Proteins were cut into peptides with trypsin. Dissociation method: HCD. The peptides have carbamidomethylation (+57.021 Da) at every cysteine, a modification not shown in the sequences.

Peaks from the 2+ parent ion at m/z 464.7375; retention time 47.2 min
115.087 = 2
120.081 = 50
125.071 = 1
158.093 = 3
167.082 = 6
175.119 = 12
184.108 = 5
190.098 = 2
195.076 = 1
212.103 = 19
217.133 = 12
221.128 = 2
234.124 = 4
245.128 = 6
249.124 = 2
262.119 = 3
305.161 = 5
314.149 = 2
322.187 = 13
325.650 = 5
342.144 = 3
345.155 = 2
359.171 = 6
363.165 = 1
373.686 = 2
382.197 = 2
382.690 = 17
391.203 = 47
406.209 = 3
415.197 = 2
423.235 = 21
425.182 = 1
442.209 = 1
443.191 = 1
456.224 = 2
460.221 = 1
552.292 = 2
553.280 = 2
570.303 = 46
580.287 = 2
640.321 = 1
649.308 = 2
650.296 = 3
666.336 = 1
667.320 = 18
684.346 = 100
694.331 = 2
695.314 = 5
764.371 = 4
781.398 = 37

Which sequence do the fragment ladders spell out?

The uncharged mass of the precursor at m/z 464.7375 (2+) is 927.460 Da.

y series, C-terminal residue first, counted from water plus a proton (19.018):
y1 175.119: +156.101 = R
y2 322.187: +147.068 = F
y3 423.235: +101.048 = T
y4 570.303: +147.068 = F
y5 684.346: +114.043 = N
y6 781.398: +97.052 = P
MH+ exceeds the last y ion by 147.07, corresponding to F

b series from the N-terminal end, starting value H+ (1.007):
b2 245.128: +244.121 = a gap that could be F + P, or L/I + M
b3 359.171: +114.043 = N

Spectrum assigned to FPNFTFR (calc. 927.460 Da).

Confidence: 99%
Peaks accounted for: 175.119 [y1]; 322.187 [y2]; 423.235 [y3]; 570.303 [y4]; 684.346 [y5]; 781.398 [y6]; 391.203 [y6²⁺]; 245.128 [b2]; 359.171 [b3]; 158.093 [y1-NH3]; 305.161 [y2-NH3]; 406.209 [y3-NH3]; 552.292 [y4-H2O]; 553.280 [y4-NH3]; 666.336 [y5-H2O]; 667.320 [y5-NH3]; 764.371 [y6-NH3]; 382.197 [y6-H2O²⁺]; 382.690 [y6-NH3²⁺]; 342.144 [b3-NH3]; 217.133 [a2]; 456.224 [prec-NH3²⁺]; 184.108 [internal-PN-CO]; 212.103 [internal-PN]; 221.128 [internal-FT-CO]; 234.124 [internal-NF-CO]; 249.124 [internal-FT]; 262.119 [internal-NF]; 345.155 [internal-NFT-H2O]; 363.165 [internal-NFT]; 460.221 [internal-PNFT]; 120.081 [immonium F]